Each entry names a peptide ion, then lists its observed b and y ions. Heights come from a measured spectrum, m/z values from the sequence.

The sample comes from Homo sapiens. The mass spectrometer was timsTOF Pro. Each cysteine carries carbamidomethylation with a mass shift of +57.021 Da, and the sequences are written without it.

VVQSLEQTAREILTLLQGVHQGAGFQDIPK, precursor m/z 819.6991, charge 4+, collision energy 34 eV
327.203 71 b3
357.250 79 y3
414.235 48 b4
438.235 47 y8^2
527.319 45 b5
621.328 81 b11^2
648.838 61 y12^2
734.412 83 b13^2
741.378 100 y14^2
747.404 71 y6
784.420 29 b7
797.920 81 y15^2
841.478 75 b15^2
904.986 77 y17^2
932.484 25 y9
956.505 39 b9
962.049 45 b17^2

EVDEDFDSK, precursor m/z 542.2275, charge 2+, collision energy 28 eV
229.118 44 b2
234.145 49 y2
349.172 85 y3
496.240 95 y4
588.215 43 b5
611.267 74 y5
740.310 100 y6
850.310 33 b7
855.337 85 y7
954.405 24 y8

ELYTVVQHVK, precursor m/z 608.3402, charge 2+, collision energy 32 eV
243.134 76 b2
383.240 49 y3
507.245 67 b4
511.299 100 y4
610.367 62 y5
709.436 36 y6
810.483 61 y7
973.547 25 y8

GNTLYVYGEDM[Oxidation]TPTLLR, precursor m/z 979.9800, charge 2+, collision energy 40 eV
386.203 82 b4
549.267 99 b5
599.388 80 y5
648.335 65 b6
847.471 31 y7
868.420 59 b8
1148.562 73 y10
1311.625 55 y11
1360.573 100 b12

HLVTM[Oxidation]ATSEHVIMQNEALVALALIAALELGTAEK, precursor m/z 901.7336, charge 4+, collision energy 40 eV
448.240 71 y4
505.262 70 y5
562.264 89 b10^2
611.798 100 b11^2
618.346 59 y6
668.340 51 b12^2
733.860 43 b13^2
747.388 53 y7
770.387 69 b7
797.889 10 b14^2
860.472 43 y8
919.432 53 b16^2
931.509 64 y9
1002.547 55 y10
1061.027 81 b19^2
1299.752 24 y13